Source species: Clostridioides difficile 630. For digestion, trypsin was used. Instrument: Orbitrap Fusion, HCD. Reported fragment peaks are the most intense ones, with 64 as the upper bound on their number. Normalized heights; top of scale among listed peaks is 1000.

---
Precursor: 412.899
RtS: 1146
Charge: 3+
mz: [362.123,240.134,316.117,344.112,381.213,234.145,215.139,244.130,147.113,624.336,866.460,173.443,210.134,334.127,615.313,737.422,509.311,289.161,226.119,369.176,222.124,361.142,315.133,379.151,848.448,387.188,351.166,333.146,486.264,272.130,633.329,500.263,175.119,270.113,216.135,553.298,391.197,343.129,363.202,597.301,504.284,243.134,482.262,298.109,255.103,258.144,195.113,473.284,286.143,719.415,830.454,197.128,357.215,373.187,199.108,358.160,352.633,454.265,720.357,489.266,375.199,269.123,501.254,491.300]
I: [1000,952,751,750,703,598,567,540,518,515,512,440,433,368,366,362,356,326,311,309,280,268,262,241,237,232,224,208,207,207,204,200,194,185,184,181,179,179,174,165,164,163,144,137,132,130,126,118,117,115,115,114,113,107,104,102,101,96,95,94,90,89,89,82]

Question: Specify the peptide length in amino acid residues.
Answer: 10 residues.

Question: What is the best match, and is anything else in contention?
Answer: IEKEIDKFSK
Match probability: 0.99
Lower-ranked matches: none close

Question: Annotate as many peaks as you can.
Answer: 147.113 -> y1; 215.139 -> a2; 216.135 -> y2-H2O; 234.145 -> y2; 243.134 -> b2; 357.215 -> internal IDK; 358.160 -> internal EID; 363.202 -> y3-H2O; 369.176 -> internal EKE-H2O; 381.213 -> y3; 387.188 -> internal EKE; 391.197 -> internal DKF; 482.262 -> b4-H2O; 489.266 -> y8-NH3^2; 491.300 -> y4-H2O; 500.263 -> b4; 504.284 -> internal IDKF; 509.311 -> y4; 553.298 -> y9-H2O^2; 624.336 -> y5; 719.415 -> y6-H2O; 737.422 -> y6; 848.448 -> y7-H2O; 866.460 -> y7

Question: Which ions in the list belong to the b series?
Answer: b2 and b4.

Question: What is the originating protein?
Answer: Lon protease (lon, Q180E4), residues 277 to 286.

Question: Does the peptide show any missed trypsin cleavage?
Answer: 2 skipped, after K3 and K7.